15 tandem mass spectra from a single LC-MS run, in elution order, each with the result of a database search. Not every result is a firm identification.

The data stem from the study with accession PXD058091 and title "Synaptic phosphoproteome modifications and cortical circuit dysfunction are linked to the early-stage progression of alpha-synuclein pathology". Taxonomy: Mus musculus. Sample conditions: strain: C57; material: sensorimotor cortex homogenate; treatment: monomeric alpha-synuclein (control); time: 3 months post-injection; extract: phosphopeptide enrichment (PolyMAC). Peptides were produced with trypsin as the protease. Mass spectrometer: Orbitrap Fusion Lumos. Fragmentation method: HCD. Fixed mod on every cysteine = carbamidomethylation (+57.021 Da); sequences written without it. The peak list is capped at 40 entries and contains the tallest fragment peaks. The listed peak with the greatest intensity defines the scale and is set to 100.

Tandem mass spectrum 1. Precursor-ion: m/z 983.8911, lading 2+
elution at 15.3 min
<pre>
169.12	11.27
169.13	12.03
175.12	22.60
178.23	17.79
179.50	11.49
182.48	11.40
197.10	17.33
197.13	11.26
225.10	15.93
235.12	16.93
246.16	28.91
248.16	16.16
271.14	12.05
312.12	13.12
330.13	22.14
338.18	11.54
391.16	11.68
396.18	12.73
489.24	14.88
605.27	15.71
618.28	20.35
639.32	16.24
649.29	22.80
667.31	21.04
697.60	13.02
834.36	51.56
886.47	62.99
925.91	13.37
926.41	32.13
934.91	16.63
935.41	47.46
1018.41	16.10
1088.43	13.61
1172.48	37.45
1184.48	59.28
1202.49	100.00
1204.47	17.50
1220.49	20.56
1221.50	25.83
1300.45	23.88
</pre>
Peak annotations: 175.12 [y1], 246.16 [y2], 489.24 [y4], 618.28 [y5], 834.36 [y7], 1300.45 [y11], 330.13 [b3], 667.31 [b6], 1018.41 [y9-H3PO4], 1202.49 [y11-H3PO4], 312.12 [b3-H2O], 649.29 [b6-H2O], 934.91 [prec-H3PO4 2+], 338.18 [internal LSH]
Possible peptides:
- EAELSHPSS[Phospho]DSEENEAR (prob. 80%)
- EAELSHPS[Phospho]SDSEENEAR (prob. 15%)
The fragments leave the site open.

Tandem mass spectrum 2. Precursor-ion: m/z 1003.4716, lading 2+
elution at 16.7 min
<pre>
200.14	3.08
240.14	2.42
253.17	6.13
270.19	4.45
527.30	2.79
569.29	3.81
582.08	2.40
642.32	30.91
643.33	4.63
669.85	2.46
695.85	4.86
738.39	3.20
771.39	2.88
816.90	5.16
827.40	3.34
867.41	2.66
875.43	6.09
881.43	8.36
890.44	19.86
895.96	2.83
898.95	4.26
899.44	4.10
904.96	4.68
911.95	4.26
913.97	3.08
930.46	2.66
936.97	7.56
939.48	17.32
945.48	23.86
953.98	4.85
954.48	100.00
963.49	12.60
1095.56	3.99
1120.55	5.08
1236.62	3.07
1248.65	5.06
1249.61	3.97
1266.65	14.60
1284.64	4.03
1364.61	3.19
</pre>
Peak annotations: 1364.61 [y12], 270.19 [b2], 527.30 [b4], 642.32 [b5], 827.40 [b7], 569.29 [b10 2+], 771.39 [y7-H3PO4], 1266.65 [y12-H3PO4], 253.17 [b2-NH3], 1120.55 [b10-NH3], 695.85 [b13-H3PO4 2+], 816.90 [b15-H3PO4 2+], 881.43 [b16-H3PO4 2+], 954.48 [prec-H3PO4 2+]
Possible peptides:
- IRQEDGQGPRPSS[Phospho]IEEK (prob. 65%)
- IRQEDGQGPRPS[Phospho]SIEEK (prob. 35%)
The fragments leave the site open.

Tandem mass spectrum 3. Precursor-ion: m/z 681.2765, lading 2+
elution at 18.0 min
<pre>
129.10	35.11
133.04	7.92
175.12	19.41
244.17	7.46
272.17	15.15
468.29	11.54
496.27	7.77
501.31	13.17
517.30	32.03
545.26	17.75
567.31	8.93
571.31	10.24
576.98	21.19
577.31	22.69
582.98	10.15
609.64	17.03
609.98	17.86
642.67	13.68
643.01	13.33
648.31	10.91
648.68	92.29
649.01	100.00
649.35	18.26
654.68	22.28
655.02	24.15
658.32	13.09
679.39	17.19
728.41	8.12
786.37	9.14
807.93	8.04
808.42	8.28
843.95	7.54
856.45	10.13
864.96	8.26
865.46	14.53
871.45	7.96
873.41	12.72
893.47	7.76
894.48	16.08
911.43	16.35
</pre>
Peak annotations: 175.12 [y1], 272.17 [y2], 658.32 [y6], 786.37 [y7], 873.41 [y8], 545.26 [y10-H3PO4 2+]
Possible peptides:
- SSS[Phospho]FSQGEAEPR (prob. 40%)
- S[Phospho]SSFSQGEAEPR (prob. 30%)
- SS[Phospho]SFSQGEAEPR (prob. 20%)
The fragments leave the site open.

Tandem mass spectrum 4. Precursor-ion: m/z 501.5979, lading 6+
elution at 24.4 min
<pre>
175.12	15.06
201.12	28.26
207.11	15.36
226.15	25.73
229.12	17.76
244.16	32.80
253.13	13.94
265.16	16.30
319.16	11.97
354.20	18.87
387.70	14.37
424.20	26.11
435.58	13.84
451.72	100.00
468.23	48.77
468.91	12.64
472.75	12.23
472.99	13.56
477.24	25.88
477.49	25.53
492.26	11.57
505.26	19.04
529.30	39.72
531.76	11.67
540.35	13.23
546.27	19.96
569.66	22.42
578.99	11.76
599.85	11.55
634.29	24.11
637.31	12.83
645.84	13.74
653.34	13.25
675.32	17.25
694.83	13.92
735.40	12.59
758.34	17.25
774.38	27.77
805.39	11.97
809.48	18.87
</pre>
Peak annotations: 175.12 [y1], 529.30 [y5], 265.16 [y5 2+], 424.20 [y12 3+], 637.31 [b6], 319.16 [b6 2+], 578.99 [b16 3+]
Possible peptides:
- RGHSAQIAKPIRPGQHPAAS[Phospho]PTHPGTVR (prob. 45%)
- RGHSAQIAKPIRPGQHPAASPT[Phospho]HPGTVR (prob. 10%)
The fragments leave the site open.

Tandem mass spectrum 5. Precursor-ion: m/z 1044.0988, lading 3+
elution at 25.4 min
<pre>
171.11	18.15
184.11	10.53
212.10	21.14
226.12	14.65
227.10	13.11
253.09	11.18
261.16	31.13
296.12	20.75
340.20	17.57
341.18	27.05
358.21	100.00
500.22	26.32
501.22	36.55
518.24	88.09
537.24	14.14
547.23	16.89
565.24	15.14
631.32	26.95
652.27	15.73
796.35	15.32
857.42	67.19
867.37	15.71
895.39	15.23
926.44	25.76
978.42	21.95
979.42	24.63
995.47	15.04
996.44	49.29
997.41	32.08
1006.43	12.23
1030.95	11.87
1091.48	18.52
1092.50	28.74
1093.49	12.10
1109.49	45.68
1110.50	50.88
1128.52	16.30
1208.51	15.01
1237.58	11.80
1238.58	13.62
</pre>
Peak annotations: 261.16 [y2], 358.21 [y3], 518.24 [y4], 631.32 [y5], 857.42 [y7], 1208.51 [y10], 565.24 [b6], 652.27 [b7], 867.37 [b9], 1109.49 [b11], 1237.58 [b12], 340.20 [y3-H2O], 341.18 [y3-NH3], 926.44 [y8-H3PO4], 296.12 [b3-H2O], 547.23 [b6-H2O], 1091.48 [b11-H2O], 171.11 [a2], 537.24 [a6], 184.11 [internal NP-CO], 212.10 [internal NP], 227.10 [internal PE], 1110.50 [b11 iso1], 1238.58 [b12 iso1]
Possible peptides:
- TPDGGHSSQEIKSETSS[Phospho]NPSS[Phospho]PEICPNK (prob. 40%)
- TPDGGHSSQEIKSETS[Phospho]SNPSS[Phospho]PEICPNK (prob. 15%)
- TPDGGHSSQEIKS[Phospho]ETSSNPSS[Phospho]PEICPNK (prob. 10%)
- TPDGGHSSQEIKSET[Phospho]SSNPSS[Phospho]PEICPNK (prob. 5%)
The fragments leave the site open.

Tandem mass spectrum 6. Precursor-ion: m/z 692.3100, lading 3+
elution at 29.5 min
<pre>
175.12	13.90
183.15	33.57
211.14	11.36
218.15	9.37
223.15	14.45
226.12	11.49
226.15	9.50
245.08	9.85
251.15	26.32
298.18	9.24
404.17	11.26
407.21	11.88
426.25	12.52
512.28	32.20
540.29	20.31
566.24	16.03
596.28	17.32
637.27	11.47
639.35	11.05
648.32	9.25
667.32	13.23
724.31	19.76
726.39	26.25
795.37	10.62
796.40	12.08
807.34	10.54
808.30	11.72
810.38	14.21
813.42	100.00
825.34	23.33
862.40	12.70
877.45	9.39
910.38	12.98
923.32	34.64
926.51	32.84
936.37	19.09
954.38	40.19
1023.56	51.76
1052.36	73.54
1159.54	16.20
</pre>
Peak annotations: 218.15 [y2], 426.25 [y4], 540.29 [y5], 639.35 [y6], 726.39 [y7], 813.42 [y8], 407.21 [y8 2+], 926.51 [y9], 1023.56 [y10], 512.28 [y10 2+], 251.15 [b2], 923.32 [b8], 1052.36 [b9], 825.34 [b15 2+], 796.40 [y8-NH3], 954.38 [b9-H3PO4], 223.15 [a2], 183.15 [internal PL-CO], 211.14 [internal PL], 245.08 [internal DE], 298.18 [internal PLS]
Possible peptides:
- HLS[Phospho]STSDDEPLSSVNHAAK (prob. 40%)
- HLSS[Phospho]TSDDEPLSSVNHAAK (prob. 25%)
- HLSSTS[Phospho]DDEPLSSVNHAAK (prob. 20%)
- HLSST[Phospho]SDDEPLSSVNHAAK (prob. 15%)
The fragments leave the site open.

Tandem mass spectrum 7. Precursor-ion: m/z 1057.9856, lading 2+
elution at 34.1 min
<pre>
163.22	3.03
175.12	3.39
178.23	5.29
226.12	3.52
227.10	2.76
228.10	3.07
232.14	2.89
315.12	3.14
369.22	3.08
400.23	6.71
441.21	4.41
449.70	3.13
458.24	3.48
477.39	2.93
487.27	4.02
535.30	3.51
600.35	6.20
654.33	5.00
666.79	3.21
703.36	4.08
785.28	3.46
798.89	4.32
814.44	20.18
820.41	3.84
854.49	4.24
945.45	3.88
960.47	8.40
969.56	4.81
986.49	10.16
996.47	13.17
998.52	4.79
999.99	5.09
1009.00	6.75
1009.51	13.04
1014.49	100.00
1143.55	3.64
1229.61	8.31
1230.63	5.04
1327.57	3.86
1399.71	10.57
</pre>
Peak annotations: 175.12 [y1], 400.23 [y3], 487.27 [y4], 600.35 [y5], 1327.57 [y11], 798.89 [y14 2+], 1014.49 [y9-H3PO4], 1229.61 [y11-H3PO4], 1399.71 [y13-H3PO4], 228.10 [b3-H2O], 315.12 [b4-H2O], 986.49 [b11-NH3], 1009.00 [prec-H3PO4 2+], 1009.51 [prec-H3PO4 2+ iso1]
Possible peptides:
- ASSSADVGISKST[Phospho]EDLSPQR (prob. 55%)
- ASSSADVGISKS[Phospho]TEDLSPQR (prob. 30%)
- ASSSADVGIS[Phospho]KSTEDLSPQR (prob. 5%)
The fragments leave the site open.

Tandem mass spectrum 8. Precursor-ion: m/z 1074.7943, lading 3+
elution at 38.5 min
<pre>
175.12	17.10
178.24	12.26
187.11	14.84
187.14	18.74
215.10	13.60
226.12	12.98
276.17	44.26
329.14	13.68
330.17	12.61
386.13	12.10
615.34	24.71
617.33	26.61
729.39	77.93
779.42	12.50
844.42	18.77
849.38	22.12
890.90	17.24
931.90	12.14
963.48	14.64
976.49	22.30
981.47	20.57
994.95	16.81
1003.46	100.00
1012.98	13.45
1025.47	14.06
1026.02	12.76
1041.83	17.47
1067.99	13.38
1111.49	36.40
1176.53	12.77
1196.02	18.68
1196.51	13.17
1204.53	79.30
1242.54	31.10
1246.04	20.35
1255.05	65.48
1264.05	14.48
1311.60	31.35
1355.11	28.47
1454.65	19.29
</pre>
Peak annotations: 175.12 [y1], 276.17 [y2], 615.34 [y5], 729.39 [y6], 844.42 [y7], 981.47 [y8], 1242.54 [y10], 1454.65 [y12], 215.10 [b2], 329.14 [b3], 890.90 [y15-H3PO4 2+], 1003.46 [y17-H3PO4 2+], 1067.99 [y18-H3PO4 2+], 1111.49 [y19-H3PO4 2+], 1204.53 [y21-H3PO4 2+], 1255.05 [y22-H3PO4 2+], 1311.60 [y23-H3PO4 2+], 1355.11 [y24-H3PO4 2+], 187.11 [a2], 226.12 [internal PQ]
Possible peptides:
- VDNSSLTGESEPQTRS[Phospho]PDCTHDNPLETR (prob. 65%)
- VDNSSLTGESEPQT[Phospho]RSPDCTHDNPLETR (prob. 30%)
The fragments leave the site open.

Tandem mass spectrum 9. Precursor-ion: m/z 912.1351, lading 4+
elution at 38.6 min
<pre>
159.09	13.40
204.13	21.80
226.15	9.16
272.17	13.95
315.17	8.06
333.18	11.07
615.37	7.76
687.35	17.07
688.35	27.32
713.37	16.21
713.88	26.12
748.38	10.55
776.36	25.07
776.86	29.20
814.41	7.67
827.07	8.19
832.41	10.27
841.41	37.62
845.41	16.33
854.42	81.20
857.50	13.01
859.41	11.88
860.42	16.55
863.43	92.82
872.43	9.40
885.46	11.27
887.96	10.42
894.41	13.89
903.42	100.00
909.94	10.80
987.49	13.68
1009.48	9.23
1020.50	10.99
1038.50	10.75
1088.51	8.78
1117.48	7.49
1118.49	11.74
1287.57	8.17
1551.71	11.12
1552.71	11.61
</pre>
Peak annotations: -
Possible peptides: unknown

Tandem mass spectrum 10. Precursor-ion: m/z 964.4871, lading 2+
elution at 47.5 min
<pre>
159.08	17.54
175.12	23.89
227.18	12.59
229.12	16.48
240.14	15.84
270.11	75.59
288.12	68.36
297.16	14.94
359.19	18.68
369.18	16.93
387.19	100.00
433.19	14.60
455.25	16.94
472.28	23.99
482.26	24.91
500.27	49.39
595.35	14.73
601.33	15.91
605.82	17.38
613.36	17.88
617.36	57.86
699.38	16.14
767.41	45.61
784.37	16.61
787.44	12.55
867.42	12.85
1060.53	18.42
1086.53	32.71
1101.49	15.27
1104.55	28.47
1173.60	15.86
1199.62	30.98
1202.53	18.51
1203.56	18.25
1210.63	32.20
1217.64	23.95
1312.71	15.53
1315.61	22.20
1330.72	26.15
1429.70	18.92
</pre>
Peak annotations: 617.36 [y6], 784.37 [y7], 1101.49 [y10], 1202.53 [y11], 1315.61 [y12], 159.08 [b2], 288.12 [b3], 387.19 [b4], 500.27 [b5], 613.36 [b6], 787.44 [y8-H3PO4], 1104.55 [y11-H3PO4], 1217.64 [y12-H3PO4], 1330.72 [y13-H3PO4], 270.11 [b3-H2O], 369.18 [b4-H2O], 482.26 [b5-H2O], 595.35 [b6-H2O], 359.19 [a4], 472.28 [a5], 227.18 [internal II], 229.12 [internal EV]
Possible peptides:
- GTEVIIITTDTS[Phospho]PSGTKK (prob. 95%)
Chemical formula: C79H139N20O33P
Calculated mass: 1926.9551 Da
Precursor mass error: +2.4 ppm
Matched intensity: 64%

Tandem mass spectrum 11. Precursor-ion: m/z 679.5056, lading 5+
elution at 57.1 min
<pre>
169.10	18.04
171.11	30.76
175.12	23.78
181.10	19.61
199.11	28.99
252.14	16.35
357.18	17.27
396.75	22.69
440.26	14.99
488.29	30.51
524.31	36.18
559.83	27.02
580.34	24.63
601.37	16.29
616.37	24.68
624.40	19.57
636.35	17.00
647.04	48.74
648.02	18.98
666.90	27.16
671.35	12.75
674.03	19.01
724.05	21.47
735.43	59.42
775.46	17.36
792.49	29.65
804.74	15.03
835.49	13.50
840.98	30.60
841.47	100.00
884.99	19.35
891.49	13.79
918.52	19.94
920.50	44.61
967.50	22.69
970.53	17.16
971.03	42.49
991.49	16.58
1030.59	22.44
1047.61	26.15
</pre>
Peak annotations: 175.12 [y1], 488.29 [y4], 601.37 [y5], 967.50 [y8], 804.74 [y20 3+], 169.10 [b2]
Possible peptides:
- APES[Phospho]DTGDEDQDQERDAVFLKDNHLAIER (prob. 40%)
- APESDT[Phospho]GDEDQDQERDAVFLKDNHLAIER (prob. 20%)
The fragments leave the site open.

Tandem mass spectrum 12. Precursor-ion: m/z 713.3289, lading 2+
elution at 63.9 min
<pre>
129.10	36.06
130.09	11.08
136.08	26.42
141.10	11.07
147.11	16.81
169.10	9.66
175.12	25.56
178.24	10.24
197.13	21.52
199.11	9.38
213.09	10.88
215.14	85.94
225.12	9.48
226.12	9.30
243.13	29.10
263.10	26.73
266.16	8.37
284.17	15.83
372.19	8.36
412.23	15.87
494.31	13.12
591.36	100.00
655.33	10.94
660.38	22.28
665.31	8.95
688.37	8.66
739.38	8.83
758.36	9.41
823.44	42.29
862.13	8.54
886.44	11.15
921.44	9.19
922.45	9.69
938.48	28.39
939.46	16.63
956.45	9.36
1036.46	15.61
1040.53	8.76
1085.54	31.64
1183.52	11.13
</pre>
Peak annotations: 147.11 [y1], 284.17 [y2], 494.31 [y4], 591.36 [y5], 758.36 [y6], 1036.46 [y8], 1183.52 [y9], 243.13 [b2], 129.10 [y1-H2O], 130.09 [y1-NH3], 266.16 [y2-H2O], 660.38 [y6-H3PO4], 823.44 [y7-H3PO4], 412.23 [y7-H3PO4 2+], 938.48 [y8-H3PO4], 1085.54 [y9-H3PO4], 225.12 [b2-H2O], 372.19 [b3-H2O], 215.14 [a2], 263.10 [internal FD], 136.08 [immonium Y]
Possible peptides:
- ELFDYS[Phospho]PPLHK (prob. 99%)
Chemical formula: C64H93N14O21P
Calculated mass: 1424.6377 Da
Precursor mass error: +3.9 ppm
Matched intensity: 72%

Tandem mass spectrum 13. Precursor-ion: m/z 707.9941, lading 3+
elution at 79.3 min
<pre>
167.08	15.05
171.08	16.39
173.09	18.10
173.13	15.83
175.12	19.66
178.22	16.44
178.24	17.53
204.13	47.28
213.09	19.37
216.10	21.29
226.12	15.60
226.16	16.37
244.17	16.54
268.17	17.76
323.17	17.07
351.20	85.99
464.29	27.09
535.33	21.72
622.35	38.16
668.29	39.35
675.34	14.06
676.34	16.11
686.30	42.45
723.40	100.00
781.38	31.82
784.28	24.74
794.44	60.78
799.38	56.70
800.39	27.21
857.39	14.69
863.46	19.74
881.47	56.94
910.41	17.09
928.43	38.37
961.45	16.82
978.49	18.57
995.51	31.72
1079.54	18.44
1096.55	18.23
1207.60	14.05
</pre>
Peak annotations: 204.13 [y2], 351.20 [y3], 464.29 [y4], 535.33 [y5], 268.17 [y5 2+], 622.35 [y6], 723.40 [y7], 794.44 [y8], 881.47 [y9], 995.51 [y10], 1096.55 [y11], 173.09 [b2], 784.28 [b7], 863.46 [y9-H2O], 978.49 [y10-NH3], 1079.54 [y11-NH3], 1207.60 [y12-H2O], 686.30 [b7-H3PO4], 799.38 [b8-H3PO4], 928.43 [b9-H3PO4], 675.34 [prec-H3PO4 3+], 216.10 [internal TN]
Possible peptides:
- ATLS[Phospho]DSEIETNSATSAIFGK (prob. 60%)
- ATLSDS[Phospho]EIETNSATSAIFGK (prob. 35%)
The fragments leave the site open.

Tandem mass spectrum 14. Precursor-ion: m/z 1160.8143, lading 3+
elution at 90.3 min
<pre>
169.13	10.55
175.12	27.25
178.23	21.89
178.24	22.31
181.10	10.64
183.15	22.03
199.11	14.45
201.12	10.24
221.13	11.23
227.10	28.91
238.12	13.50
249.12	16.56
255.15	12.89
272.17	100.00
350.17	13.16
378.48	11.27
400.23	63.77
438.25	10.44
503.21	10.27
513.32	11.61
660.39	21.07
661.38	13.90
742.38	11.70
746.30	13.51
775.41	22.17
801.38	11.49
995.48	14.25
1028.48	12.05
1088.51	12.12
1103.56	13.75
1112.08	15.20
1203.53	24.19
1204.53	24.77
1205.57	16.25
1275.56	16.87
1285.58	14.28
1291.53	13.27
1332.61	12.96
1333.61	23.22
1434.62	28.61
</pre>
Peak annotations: 175.12 [y1], 272.17 [y2], 400.23 [y3], 513.32 [y4], 660.39 [y5], 775.41 [y6], 249.12 [b2], 350.17 [b3], 1434.62 [b12], 255.15 [y2-NH3], 1088.51 [y9-H3PO4], 1203.53 [y10-H3PO4], 221.13 [a2], 181.10 [internal TP-H2O], 199.11 [internal TP], 201.12 [internal VT], 227.10 [internal PE], 503.21 [internal PEFE], 746.30 [internal PEFEQD], 1204.53 [y10-H3PO4 iso1]
Possible peptides:
- TFTPLPEFEQDEDDGEVTEDS[Phospho]DEDFIQPR (prob. 90%)
Chemical formula: C146H211N34O63P
Calculated mass: 3479.4090 Da
Precursor mass error: +3.5 ppm
Matched intensity: 61%

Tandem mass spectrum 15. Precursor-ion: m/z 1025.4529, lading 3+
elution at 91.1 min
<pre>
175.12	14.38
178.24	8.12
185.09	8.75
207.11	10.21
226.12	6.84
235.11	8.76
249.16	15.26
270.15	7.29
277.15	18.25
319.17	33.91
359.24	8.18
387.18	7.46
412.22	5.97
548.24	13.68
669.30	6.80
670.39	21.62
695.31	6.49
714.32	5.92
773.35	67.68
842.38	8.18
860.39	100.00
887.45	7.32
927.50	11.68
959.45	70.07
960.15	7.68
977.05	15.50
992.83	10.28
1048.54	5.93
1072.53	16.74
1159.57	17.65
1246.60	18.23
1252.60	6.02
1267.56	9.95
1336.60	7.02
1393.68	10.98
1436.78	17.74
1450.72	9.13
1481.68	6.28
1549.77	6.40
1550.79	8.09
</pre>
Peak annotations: 175.12 [y1], 319.17 [y3], 548.24 [y6], 773.35 [y8], 387.18 [y8 2+], 860.39 [y9], 959.45 [y10], 1072.53 [y11], 1159.57 [y12], 1246.60 [y13], 1393.68 [y14], 277.15 [b2], 842.38 [y9-H2O], 1267.56 [b11-H3PO4], 249.16 [a2], 185.09 [internal SP], 207.11 [internal SF-CO], 226.12 [internal PQ], 235.11 [internal SF], 412.22 [internal VSPQ]
Possible peptides:
- IYIDS[Phospho]PTNTS[Phospho]ISAASFSSLVSPQGGDGSR (prob. 25%)
- IYIDS[Phospho]PTNTSISAAS[Phospho]FSSLVSPQGGDGSR (prob. 15%)
- IYIDS[Phospho]PT[Phospho]NTSISAASFSSLVSPQGGDGSR (prob. 15%)
- IYIDS[Phospho]PTNT[Phospho]SISAASFSSLVSPQGGDGSR (prob. 15%)
The fragments leave the site open.